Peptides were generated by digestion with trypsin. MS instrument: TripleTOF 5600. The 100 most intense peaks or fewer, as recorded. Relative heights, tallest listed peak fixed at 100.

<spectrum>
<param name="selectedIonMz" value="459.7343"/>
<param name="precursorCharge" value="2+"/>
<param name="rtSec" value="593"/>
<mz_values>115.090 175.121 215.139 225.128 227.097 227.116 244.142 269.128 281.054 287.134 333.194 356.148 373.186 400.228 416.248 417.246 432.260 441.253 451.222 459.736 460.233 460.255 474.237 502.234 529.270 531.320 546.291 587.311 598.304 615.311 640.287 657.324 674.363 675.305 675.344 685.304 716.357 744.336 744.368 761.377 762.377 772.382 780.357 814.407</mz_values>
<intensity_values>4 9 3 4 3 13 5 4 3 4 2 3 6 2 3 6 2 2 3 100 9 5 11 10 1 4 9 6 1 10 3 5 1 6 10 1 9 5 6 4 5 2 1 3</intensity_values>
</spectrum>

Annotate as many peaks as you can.
y1	175.121
b2-NH3	227.116
b2	244.142
y2-NH3	287.134
b3	373.186
y3-NH3	400.228
y3	417.246
parent-NH3++	451.222
parent++	459.736
parent++ 13C	460.233
b4	502.234
y4-NH3	529.270
y4	546.291
b5	615.311
y5-H2O	657.324
y5	675.344
a6	716.357
b6	744.368
y6-NH3	814.407

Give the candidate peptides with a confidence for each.
SREELER
Confidence in the match: very high
Next best: none found